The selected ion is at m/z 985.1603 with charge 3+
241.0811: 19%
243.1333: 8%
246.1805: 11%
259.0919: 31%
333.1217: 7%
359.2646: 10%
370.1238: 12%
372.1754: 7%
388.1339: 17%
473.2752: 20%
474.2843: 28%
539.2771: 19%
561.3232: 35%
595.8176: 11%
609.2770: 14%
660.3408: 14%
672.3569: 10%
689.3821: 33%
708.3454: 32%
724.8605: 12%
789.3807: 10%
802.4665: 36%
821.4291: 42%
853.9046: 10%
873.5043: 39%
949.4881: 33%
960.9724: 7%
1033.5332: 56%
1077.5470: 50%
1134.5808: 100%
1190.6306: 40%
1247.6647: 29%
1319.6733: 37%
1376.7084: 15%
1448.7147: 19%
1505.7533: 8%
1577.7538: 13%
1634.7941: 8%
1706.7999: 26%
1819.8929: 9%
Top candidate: DAWVHVIQQLEEEEITC[Carbamidomethyl]ALQSDLVK (99%)
Mods: carbamidomethylation on C17
Molecular formula: C129H205N33O44S
Theoretical neutral mass: 2952.4539 Da
Bonds covered: 18 of 24
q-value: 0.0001
Measured neutral mass: 2952.459 Da
Order not shown by the fragments: D1-H5, S21-D22, V24-K25
Ion assignments: 1134.5808 = y10+, 1033.5332 = y9+, 1077.5470 = b9+, 821.4291 = b7+, 1190.6306 = b10+, 873.5043 = y8+, 1319.6733 = b11+, 802.4665 = y7+, 561.3232 = y5+, 689.3821 = y6+, 949.4881 = b8+, 708.3454 = b6+, 259.0919 = int. EE, 1247.6647 = y11+, 1706.7999 = b14+, 539.2771 = b9++, 241.0811 = int. EE-H2O, 1448.7147 = b12+, 388.1339 = int. EEE, 1376.7084 = y12+, 609.2770 = b5+, 660.3408 = b11++, 1577.7538 = b13+, 370.1238 = int. EEE-H2O, 724.8605 = b12++, 246.1805 = y2+, 595.8176 = b10++, 789.3807 = b13++, 359.2646 = y3+, 672.3569 = y6-NH3+, 853.9046 = b14++, 1819.8929 = b15+, 243.1333 = int. LE, 1505.7533 = y13+, 1634.7941 = y14+, 333.1217 = int. TC[Carbamidomethyl]A, 960.9724 = b16++, 372.1754 = int. LEE

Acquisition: Origin (species): Arabidopsis thaliana. Conditions of this sample: strain: Col-0; material: flower buds. The digesting enzyme was trypsin. What were the spectra measured on? Q Exactive.